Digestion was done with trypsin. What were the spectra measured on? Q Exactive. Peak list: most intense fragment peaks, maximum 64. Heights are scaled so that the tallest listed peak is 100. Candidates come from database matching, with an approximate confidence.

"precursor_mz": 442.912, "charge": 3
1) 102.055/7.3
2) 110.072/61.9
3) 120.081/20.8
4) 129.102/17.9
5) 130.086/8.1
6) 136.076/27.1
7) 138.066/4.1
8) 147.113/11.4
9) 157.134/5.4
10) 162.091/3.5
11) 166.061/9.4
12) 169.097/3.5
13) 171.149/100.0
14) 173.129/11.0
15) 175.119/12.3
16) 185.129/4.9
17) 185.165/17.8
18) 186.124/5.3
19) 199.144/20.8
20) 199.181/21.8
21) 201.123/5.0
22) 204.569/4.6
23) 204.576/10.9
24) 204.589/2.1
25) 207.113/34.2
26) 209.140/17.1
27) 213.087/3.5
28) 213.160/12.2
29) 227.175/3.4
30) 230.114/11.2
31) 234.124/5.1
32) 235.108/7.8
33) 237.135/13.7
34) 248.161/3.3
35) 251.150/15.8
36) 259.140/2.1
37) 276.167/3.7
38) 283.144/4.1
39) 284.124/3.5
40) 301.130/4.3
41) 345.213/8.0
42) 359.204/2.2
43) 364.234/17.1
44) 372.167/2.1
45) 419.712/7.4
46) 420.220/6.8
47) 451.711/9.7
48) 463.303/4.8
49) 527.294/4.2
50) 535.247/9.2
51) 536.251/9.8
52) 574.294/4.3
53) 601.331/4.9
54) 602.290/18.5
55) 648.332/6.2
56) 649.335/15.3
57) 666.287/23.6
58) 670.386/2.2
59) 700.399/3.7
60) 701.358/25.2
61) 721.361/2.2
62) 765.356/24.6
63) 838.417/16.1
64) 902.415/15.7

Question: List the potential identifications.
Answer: {"VVIIHVNEM[Oxidation]TR": 0.99}

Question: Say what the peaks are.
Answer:
102.055,imm. E
110.072,imm. H
171.149,a2
175.119,y1
199.144,b2
259.140,y2-NH3
276.167,y2
359.204,y3-CH4SO
364.234,internal IIH
419.712,y7-CH4SO(2+)
451.711,y7(2+)
463.303,internal VIIH
602.290,y5-CH4SO
666.287,y5
701.358,y6-CH4SO
765.356,y6
838.417,y7-CH4SO
902.415,y7

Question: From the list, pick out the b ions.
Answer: b2.

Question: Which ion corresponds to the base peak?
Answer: m/z 171.149 is a2: the first 2 residues (VV), charge 1+, minus CO.

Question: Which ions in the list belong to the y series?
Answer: y1, y2, y5, y6 and y7.

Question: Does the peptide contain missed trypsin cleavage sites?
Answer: Zero missed sites.